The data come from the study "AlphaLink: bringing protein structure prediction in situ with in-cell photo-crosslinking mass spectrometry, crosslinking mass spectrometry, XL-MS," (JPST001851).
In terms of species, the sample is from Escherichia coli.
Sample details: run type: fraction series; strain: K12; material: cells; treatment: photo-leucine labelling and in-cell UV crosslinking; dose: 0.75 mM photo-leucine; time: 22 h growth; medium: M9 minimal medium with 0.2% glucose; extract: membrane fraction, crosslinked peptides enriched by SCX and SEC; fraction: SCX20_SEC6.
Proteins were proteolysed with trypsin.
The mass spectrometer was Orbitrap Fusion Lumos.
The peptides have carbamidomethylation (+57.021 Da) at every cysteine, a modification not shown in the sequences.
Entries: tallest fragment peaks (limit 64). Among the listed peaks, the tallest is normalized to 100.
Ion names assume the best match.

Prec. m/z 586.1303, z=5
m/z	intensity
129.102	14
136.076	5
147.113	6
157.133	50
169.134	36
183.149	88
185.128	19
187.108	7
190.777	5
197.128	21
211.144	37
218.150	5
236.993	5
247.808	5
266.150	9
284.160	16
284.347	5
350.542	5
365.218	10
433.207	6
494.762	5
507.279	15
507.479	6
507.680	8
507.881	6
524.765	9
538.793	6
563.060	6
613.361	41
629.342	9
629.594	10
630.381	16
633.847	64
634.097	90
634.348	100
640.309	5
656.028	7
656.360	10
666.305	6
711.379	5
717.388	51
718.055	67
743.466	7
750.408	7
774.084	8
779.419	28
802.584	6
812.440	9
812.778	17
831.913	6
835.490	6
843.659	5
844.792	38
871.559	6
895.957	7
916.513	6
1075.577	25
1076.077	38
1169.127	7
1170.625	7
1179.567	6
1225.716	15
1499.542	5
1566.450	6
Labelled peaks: y1 +K (147.113), y2 +A (218.150), y6 (630.381), y7 +L (743.466), y8 +K (871.559), y12 (1225.716), y12^2 (613.361), y18^3 (656.028), y20^2 +PS (1075.577), y20^3 (717.388), y21^3 +V (750.408), y22^3 +S (779.419), y23^3 +V (812.440), y24^3 +P (844.792), b2 +AL (185.128), y1-18 (129.102), a2 (157.133), internal-PVS-18 (266.150), internal-PVS (284.160), internal-PSHCAL (666.305), y18^3+i (656.360), y23^3+i (812.778), y20^2+i (1076.077)
ID: ALPLPVSVPSHCALMKPAADKLAVELAK (prob. 90%)
Molecular formula: C132H224N34O36S2; Theoretical neutral mass: 2925.6184 Da; Precursor mass error: -1.1 ppm; Matched intensity: 38%; Organism: Escherichia coli; Neutral mass: 2925.615 Da; Order not shown by the fragments: A1-L2, P3-L4, P9-S10, H11-K16, P17-D20, A23-L26